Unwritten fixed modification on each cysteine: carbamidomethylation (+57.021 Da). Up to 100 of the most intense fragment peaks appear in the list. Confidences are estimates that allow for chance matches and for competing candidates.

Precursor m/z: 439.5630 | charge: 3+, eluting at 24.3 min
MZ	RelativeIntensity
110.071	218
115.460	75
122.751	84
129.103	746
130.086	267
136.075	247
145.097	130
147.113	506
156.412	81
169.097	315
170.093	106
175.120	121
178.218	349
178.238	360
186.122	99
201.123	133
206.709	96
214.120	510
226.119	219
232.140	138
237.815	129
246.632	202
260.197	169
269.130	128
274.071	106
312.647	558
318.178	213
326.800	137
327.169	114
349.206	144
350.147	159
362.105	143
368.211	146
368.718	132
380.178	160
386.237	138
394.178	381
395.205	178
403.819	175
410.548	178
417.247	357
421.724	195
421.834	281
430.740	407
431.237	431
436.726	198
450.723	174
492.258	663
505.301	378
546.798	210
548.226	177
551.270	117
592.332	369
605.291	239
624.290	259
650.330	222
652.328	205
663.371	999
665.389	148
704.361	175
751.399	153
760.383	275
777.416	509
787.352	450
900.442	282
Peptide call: SHRQDYLVGNK
Reliability: 0.99
Also possible: n/a
Mods: none
Elemental formula: C56H89N19O18
Calculated monoisotopic mass: 1315.6633 Da
Error: +2.9 ppm
Bond coverage: 6 of 10
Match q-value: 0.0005
What each peak is: y1 at 147.113, y3 at 318.178, y4 at 417.247, y9++ at 546.798, b5 at 624.290, b5++ at 312.647, b6 at 787.352, b6++ at 394.178, b7 at 900.442, b7++ at 450.723, y1-H2O at 129.103, y1-NH3 at 130.086, imm. H at 110.071, imm. Y at 136.075

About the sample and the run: The peptides result from digestion with trypsin. Fragmentation: HCD; instrument: Orbitrap Fusion Lumos.